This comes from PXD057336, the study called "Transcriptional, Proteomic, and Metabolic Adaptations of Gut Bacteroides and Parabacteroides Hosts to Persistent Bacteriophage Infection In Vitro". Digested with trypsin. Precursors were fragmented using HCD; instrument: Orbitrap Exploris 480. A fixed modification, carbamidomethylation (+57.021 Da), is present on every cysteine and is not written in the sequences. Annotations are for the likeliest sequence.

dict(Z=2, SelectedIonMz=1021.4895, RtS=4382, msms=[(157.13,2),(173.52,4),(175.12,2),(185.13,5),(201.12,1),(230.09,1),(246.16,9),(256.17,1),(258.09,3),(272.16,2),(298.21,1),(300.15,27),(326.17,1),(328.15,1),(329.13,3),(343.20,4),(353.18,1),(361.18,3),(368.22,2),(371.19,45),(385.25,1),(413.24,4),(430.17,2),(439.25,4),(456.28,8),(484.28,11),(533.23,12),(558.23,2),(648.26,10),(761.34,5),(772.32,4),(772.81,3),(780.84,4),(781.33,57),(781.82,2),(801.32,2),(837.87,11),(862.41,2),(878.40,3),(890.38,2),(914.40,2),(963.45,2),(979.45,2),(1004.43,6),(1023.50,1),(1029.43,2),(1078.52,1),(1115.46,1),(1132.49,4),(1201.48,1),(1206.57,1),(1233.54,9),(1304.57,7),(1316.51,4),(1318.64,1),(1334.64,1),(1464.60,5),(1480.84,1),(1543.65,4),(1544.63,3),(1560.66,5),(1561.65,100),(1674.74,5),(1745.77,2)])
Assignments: 175.12 = y1 +R, 878.40 = y8, 979.45 = y9 +T, 1078.52 = y10 +V, 1206.57 = y11 +Q, 1334.64 = y13 +GA, 201.12 = b2 +SI
Interpretation: SIMQTFGAQVTPSPSM(ox)STR
Confidence: high
Other candidates: n/a
Mods: oxidation on M16